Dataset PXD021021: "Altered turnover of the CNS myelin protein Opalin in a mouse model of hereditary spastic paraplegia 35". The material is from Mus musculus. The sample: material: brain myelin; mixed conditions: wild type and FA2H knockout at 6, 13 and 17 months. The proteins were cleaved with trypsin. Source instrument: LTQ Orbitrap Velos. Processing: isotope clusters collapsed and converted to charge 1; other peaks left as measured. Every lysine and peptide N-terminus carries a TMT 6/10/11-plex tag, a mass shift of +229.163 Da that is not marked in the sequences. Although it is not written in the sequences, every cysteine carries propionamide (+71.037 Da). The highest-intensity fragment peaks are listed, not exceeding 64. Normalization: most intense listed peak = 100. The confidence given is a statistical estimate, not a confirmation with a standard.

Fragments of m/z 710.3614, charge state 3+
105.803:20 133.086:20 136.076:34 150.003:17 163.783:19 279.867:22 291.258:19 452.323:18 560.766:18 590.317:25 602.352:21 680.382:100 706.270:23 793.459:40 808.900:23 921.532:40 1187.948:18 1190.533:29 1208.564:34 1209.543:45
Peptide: SISYIQPNTVCFWDR (about even, 60%)
Observed mass: 2128.062 Da
Labelled peaks: 1208.564 (y9), 680.382 (b4), 793.459 (b5), 921.532 (b6), 1190.533 (y9-18), 136.076 (immonium Y)